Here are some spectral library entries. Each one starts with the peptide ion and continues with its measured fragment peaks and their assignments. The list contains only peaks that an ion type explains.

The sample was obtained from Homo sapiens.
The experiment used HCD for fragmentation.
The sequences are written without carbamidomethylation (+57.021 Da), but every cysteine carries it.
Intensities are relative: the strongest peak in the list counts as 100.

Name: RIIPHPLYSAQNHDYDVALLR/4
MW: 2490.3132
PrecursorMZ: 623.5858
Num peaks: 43
110.072 25 Imm-H
136.076 10 Imm-Y
175.119 14 y1
183.149 39 int IP-CO
207.125 3 int PH-CO
211.144 19 int IP
235.119 5 int PH
251.102 4 int YS
270.191 4 b2
271.174 3 y2-NH3
288.203 5 y2
309.197 21 b5++
355.282 9 a3
357.724 4 b6++
366.250 5 b3-NH3
374.210 5 int PLY
383.276 38 b3
401.284 4 y3
414.266 9 b7++
472.325 12 y4
480.329 22 b4
495.798 3 b8++
530.308 3 b9-H2O++
548.287 4 b14+++
551.287 6 y9++
571.392 37 y5
589.393 43 a5
600.366 6 b5-NH3
617.388 100 b5
663.830 4 y11-NH3++
686.420 14 y6
707.854 4 y12++
742.859 5 y13-NH3++
751.372 21 y13++
824.394 9 y14-NH3++
832.905 20 y14++
849.482 27 y7
889.450 6 y15++
937.972 4 y16++
938.473 6 y16++ isotope
964.510 24 y8
1102.570 6 b19++
1215.609 7 y10
ID confidence: 0.99

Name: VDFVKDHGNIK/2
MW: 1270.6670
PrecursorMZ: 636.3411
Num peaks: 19
120.081 79 Imm-F
129.102 100 y1-H2O
130.086 48 y1-NH3
147.113 70 y1
187.108 28 a2
215.103 30 b2
260.198 13 y2
344.172 8 b6-NH3++
362.172 23 b3
431.263 14 y4
455.759 13 y8++
490.265 16 int DFVK
529.294 31 y9++
568.321 26 y5
586.807 15 y10++
683.349 30 y6
811.442 41 y7
910.513 12 y8
1057.575 15 y9
ID confidence: 0.99

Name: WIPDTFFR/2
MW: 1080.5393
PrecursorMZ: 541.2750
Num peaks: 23
120.081 7 Imm-F
158.092 1 y1-NH3
159.091 17 Imm-W
175.118 10 y1
185.092 5 int PD-CO
213.085 8 int PD
272.174 100 a2
300.169 7 b2
305.159 5 y2-NH3
314.134 5 int PDT
322.185 5 y2
382.688 6 y6-H2O++
391.693 9 y6++
452.224 1 y3-NH3
469.254 7 y3
552.288 2 y4-H2O
553.277 2 y4-NH3
570.301 71 y4
667.318 6 y5-H2O
685.329 21 y5
764.368 2 y6-H2O
765.357 4 y6-NH3
782.380 94 y6
ID confidence: 0.99

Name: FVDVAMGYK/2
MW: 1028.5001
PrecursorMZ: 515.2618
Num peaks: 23
120.082 83 Imm-F
129.104 10 y1-H2O
130.087 4 y1-NH3
136.077 11 Imm-Y
147.114 7 y1
187.109 4 int VD-CO
203.086 2 int AM
215.104 5 int VD
219.151 84 a2
247.146 13 b2
260.109 1 int AMG
286.142 8 int DVA
292.168 1 y2-H2O
310.179 8 y2
314.173 1 int VDV
362.173 10 b3
367.201 19 y3
417.185 1 int DVAM
498.242 15 y4
569.280 22 y5
668.348 15 y6
783.377 100 y7
882.449 16 y8
ID confidence: 0.99

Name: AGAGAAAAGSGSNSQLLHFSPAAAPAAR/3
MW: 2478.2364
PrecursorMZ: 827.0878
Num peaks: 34
200.103 12 b3
229.129 5 y2-NH3
257.124 26 b4
271.140 11 int AGAA
300.167 33 y3-NH3
328.162 53 b5
371.202 22 a6
381.187 23 b6-H2O
399.198 41 b6
414.246 21 y4
442.239 16 a7
452.224 30 b7-H2O
470.237 28 b7
485.283 11 y5
523.263 18 b8-H2O
541.275 12 b8
548.289 10 y11++
724.412 44 y8
811.442 45 y9
821.413 9 prec-NH3+++
869.451 11 y17++
897.960 27 y18++
941.475 22 y19++
958.513 37 y10
961.484 14 y20-NH3++
969.991 100 y20++
996.506 9 y21-H2O++
1005.513 87 y21++
1032.018 5 y22-H2O++
1041.030 85 y22++
1076.547 60 y23++
1095.569 60 y11
1208.646 22 y12
1321.741 9 y13
ID confidence: 0.99